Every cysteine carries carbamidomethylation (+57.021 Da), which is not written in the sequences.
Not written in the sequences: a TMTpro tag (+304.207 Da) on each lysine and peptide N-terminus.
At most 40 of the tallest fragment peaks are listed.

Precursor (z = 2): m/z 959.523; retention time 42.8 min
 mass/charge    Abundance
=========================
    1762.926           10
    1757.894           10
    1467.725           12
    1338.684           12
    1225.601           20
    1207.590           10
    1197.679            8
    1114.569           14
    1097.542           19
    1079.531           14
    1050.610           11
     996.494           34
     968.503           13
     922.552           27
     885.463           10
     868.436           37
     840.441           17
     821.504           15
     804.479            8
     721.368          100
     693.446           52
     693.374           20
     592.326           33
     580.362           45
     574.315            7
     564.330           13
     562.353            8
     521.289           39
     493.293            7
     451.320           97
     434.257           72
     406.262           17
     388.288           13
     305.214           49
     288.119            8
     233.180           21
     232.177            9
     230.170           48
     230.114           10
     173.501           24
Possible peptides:
1) ESAEFQTQLEK: very strong
PTMs: only the fixed ones
Molecular formula: C72[13C]14H138N16[15N]4O28
Calculated mass: 1917.0341 Da
Cleavages seen: 10 of 10
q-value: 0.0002
Protein: Nucleoprotein TPR (Tpr, F1MA98)
Position in protein: 996-1006
Measured neutral mass: 1917.031 Da
Fragment matches:
mz,ion
230.11,internal QT
288.12,internal SAE
305.21,whole tag
406.26,a1
434.26,b1
451.32,y1
493.29,a2
521.29,b2
562.35,y2-H2O
564.33,a3
574.32,b3-H2O
580.36,y2
592.33,b3
693.37,a4
693.45,y3
721.37,b4
804.48,y4-NH3
821.50,y4
840.44,a5
868.44,b5
922.55,y5
968.50,a6
996.49,b6
1050.61,y6
1079.53,b7-H2O
1097.54,b7
1197.68,y7
1207.59,b8-H2O
1225.60,b8
1338.68,b9
1467.73,b10

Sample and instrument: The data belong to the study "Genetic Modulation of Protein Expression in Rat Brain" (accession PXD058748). organism=Rattus norvegicus. The digest was prepared with trypsin. Fragmentation: HCD; instrument: Orbitrap Fusion.